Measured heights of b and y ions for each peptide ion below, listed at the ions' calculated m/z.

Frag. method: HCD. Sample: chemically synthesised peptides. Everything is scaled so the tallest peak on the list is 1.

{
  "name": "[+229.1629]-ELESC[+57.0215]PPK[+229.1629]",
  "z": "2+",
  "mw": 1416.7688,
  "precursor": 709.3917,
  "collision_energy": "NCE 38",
  "mass_to_charge": [359.213, 376.276, 472.297, 473.328, 570.381, 601.339, 688.371, 730.412, 817.444, 848.402, 946.487, 1059.571],
  "ab": [0.510, 0.680, 0.230, 0.300, 1.000, 0.470, 0.190, 0.210, 0.210, 0.430, 0.140, 0.110],
  "ann": ["b1", "y1", "b2", "y2", "y3", "b3", "b4", "y4", "y5", "b5", "y6", "y7"]
}

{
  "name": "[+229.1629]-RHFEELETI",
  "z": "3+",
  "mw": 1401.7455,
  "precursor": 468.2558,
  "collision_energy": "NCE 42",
  "mass_to_charge": [132.102, 193.639, 233.150, 262.169, 335.703, 386.271, 400.224, 464.746, 521.288, 523.330, 585.809, 670.399, 799.441, 928.484, 1041.568],
  "ab": [0.270, 0.010, 0.150, 0.040, 0.060, 0.080, 0.460, 1.000, 0.200, 0.020, 0.110, 0.010, 0.080, 0.140, 0.010],
  "ann": ["y1", "b1++", "y2", "b2++", "b3++", "b1", "b4++", "b5++", "b6++", "b2", "b7++", "b3", "b4", "b5", "b6"]
}

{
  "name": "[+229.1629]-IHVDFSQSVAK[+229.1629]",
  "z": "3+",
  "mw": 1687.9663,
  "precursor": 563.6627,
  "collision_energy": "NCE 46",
  "mass_to_charge": [240.660, 290.194, 343.254, 347.708, 376.276, 421.242, 447.313, 464.758, 480.313, 546.381, 579.382, 633.413, 694.409, 761.472, 841.477, 848.504, 928.509],
  "ab": [0.300, 0.060, 0.640, 0.890, 0.360, 0.040, 0.710, 0.030, 1.000, 0.170, 0.110, 0.200, 0.400, 0.020, 0.040, 0.010, 0.010],
  "ann": ["b2++", "b3++", "b1", "b4++", "y1", "b5++", "y2", "b6++", "b2", "y3", "b3", "y4", "b4", "y5", "b5", "y6", "b6"]
}

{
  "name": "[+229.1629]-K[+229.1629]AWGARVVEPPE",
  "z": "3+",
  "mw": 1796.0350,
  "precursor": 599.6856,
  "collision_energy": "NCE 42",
  "mass_to_charge": [148.060, 245.113, 294.218, 329.736, 342.166, 422.776, 451.287, 486.805, 564.856, 587.428, 614.390, 658.465, 663.924, 728.445, 896.484, 953.505, 972.603, 1139.584, 1210.621],
  "ab": [0.030, 1.000, 0.100, 0.060, 0.440, 0.080, 0.140, 0.170, 0.220, 0.050, 0.080, 0.030, 0.110, 0.170, 0.010, 0.030, 0.030, 0.020, 0.020],
  "ann": ["y1", "y2", "b1++", "b2++", "y3", "b3++", "b4++", "b5++", "b6++", "b1", "b7++", "b2", "b8++", "b9++", "y8", "y9", "b5", "y10", "y11"]
}

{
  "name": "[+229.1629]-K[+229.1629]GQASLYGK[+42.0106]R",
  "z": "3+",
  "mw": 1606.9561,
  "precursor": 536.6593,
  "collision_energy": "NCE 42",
  "mass_to_charge": [175.119, 294.218, 322.728, 345.224, 386.758, 402.246, 422.276, 465.792, 522.334, 565.309, 603.866, 632.377, 678.393, 765.425, 836.462, 930.577, 964.521, 1021.543],
  "ab": [0.920, 0.100, 0.110, 0.060, 0.370, 0.180, 0.240, 1.000, 0.650, 0.270, 0.260, 0.180, 0.110, 0.280, 0.240, 0.060, 0.060, 0.240],
  "ann": ["y1", "b1++", "b2++", "y2", "b3++", "y3", "b4++", "b5++", "b6++", "y4", "b7++", "b8++", "y5", "y6", "y7", "b5", "y8", "y9"]
}